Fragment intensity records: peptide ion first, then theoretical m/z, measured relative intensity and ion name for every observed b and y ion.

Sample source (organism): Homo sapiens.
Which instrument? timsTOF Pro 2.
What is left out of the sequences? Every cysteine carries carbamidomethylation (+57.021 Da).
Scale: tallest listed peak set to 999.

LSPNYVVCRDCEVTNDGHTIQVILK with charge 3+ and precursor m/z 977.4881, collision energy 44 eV
373.281 536 y(3)
472.349 927 y(4)
600.408 906 y(5)
669.872 999 y(12)++
682.808 773 b(11)++
713.492 360 y(6)
814.540 773 y(7)
847.387 711 b(14)++
933.450 649 b(8)
961.922 216 b(16)++
1008.620 741 y(9)
1204.578 700 b(10)
1237.690 360 y(11)
1336.134 927 b(23)++
1338.738 721 y(12)
1365.671 979 y(23)++
1409.187 587 y(24)++

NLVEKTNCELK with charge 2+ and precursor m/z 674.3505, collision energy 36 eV
228.134 466 b(2)
327.203 847 b(3)
549.270 723 y(4)
584.340 333 b(5)
663.313 818 y(5)
685.388 466 b(6)
764.361 599 y(6)
892.456 999 y(7)
1021.498 514 y(8)
1088.504 438 b(9)
1120.567 628 y(9)
1201.588 485 b(10)

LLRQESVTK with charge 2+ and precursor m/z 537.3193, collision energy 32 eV
248.160 531 y(2)
434.261 414 y(4)
511.335 172 b(4)
640.378 180 b(5)
727.410 546 b(6)
826.478 539 b(7)
847.463 999 y(7)
927.526 414 b(8)

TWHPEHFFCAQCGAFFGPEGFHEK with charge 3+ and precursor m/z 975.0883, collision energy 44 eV
413.214 403 y(3)
425.193 999 b(3)
450.714 864 y(8)++
597.783 474 y(10)++
617.304 685 y(5)
621.761 58 b(9)++
657.280 474 b(10)++
721.309 653 b(11)++
741.827 519 y(13)++
788.347 192 b(6)
805.856 442 y(14)++
843.400 723 y(7)
865.354 557 b(14)++
900.421 551 y(8)
921.390 474 y(16)++
935.416 263 b(7)
938.888 500 b(15)++
994.925 775 y(17)++
1012.422 544 b(16)++
1047.489 250 y(9)
1082.484 160 b(8)
1153.980 320 b(19)++
1194.558 378 y(10)
1250.036 275 y(21)++
1256.025 333 b(21)++
1322.616 352 y(12)
1441.611 192 b(11)
1482.647 58 y(13)
1610.706 58 y(14)

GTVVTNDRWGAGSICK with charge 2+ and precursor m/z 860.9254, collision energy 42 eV
307.143 521 y(2)
420.228 556 y(3)
564.281 999 y(5)
635.318 469 y(6)
687.331 747 b(7)
692.340 513 y(7)
878.419 400 y(8)
1086.533 434 b(10)
1149.547 426 y(10)
1157.570 200 b(11)
1301.623 782 b(13)
1364.638 269 y(12)
1414.707 434 b(14)

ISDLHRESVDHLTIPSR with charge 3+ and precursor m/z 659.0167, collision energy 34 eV
316.150 258 b(3)
359.204 516 y(3)
412.243 707 y(7)++
429.234 177 b(4)
469.756 220 y(8)++
472.288 435 y(4)
519.272 335 b(9)++
573.336 717 y(5)
576.786 497 b(10)++
645.315 999 b(11)++
686.420 803 y(6)
701.857 387 b(12)++
705.378 344 y(12)++
773.908 430 y(13)++
808.923 315 b(14)++
823.478 325 y(7)
887.963 359 y(15)++
900.966 406 b(16)++
931.479 516 y(16)++
938.505 583 y(8)
1037.537 205 b(9)
1037.574 244 y(9)
1152.564 521 b(10)
1289.623 282 b(11)

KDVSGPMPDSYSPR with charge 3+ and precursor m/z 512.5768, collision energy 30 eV
359.204 238 y(3)
411.193 261 y(7)++
430.230 284 b(4)
487.251 999 b(5)
522.267 119 y(4)
525.240 288 y(9)++
553.750 394 y(10)++
584.304 60 b(6)
609.299 318 y(5)
715.344 778 b(7)
724.326 228 y(6)
821.379 711 y(7)
927.424 192 b(9)
952.419 205 y(8)
1014.456 142 b(10)